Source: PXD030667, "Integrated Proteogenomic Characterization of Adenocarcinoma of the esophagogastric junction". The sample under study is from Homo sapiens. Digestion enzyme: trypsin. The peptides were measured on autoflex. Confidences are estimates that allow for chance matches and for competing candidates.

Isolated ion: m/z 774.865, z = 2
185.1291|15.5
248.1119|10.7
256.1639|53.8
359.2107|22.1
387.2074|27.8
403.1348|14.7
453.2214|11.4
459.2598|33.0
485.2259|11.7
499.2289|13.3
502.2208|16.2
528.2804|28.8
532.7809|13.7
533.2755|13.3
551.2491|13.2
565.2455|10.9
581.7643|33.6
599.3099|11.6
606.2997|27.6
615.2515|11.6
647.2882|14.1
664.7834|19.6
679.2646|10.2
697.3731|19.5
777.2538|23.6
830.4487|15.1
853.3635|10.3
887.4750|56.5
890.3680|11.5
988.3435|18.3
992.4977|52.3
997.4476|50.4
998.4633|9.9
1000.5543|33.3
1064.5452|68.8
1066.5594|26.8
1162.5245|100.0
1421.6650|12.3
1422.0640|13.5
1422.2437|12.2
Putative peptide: ALAMPGRPES[Phospho]PPVF, probability 90%
Mods: phosphorylation on S10
Chemical formula: C67H106N17O21PS
Monoisotopic mass: 1547.7208 Da
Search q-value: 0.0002
From protein: KN motif and ankyrin repeat domain-containing protein 2 (KANK2, Q63ZY3)
Protein positions: 366-379
Taxon: Homo sapiens
Observed mass: 1547.715 Da
Cleavage: one end was not made by the enzyme
Residues whose order the peaks leave open: A1-L2, P5-R7, P8-S10, P11-F14
Assigned peaks: 185.1291 = b2; 256.1639 = b3; 359.2107 = a4; 387.2074 = b4; 459.2598 = y4; 528.2804 = y5-H3PO4; 532.7809 = y10-H3PO4++; 581.7643 = y10++; 647.2882 = y11++; 697.3731 = b7; 992.4977 = b10-H3PO4; 1064.5452 = y10-H3PO4; 1162.5245 = y10